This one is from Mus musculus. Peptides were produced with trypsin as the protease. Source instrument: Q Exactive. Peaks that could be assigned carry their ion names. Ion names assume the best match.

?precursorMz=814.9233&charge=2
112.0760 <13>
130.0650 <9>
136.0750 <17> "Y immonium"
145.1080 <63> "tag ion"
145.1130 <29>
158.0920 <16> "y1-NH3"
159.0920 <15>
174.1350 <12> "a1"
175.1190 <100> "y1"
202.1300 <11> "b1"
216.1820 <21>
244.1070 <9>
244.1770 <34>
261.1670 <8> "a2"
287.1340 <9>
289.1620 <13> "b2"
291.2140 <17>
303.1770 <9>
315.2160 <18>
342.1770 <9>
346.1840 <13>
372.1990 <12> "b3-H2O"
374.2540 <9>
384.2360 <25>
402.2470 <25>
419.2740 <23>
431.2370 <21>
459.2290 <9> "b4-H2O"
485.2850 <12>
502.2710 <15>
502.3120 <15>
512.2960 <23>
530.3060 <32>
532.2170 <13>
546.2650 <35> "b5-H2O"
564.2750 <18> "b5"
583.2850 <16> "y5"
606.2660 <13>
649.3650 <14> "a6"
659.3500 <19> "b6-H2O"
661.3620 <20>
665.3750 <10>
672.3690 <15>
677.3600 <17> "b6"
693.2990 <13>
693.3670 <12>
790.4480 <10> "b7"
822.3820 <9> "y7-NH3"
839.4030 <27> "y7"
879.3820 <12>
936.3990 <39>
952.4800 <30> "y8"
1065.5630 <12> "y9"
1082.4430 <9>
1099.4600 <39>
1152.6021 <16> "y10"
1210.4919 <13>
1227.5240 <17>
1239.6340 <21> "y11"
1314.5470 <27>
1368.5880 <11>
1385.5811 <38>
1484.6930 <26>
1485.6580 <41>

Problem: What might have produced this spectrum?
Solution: [iTRAQ4plex]-GSTSSIIQQYSGTR
Confidence in the match: firm, 99%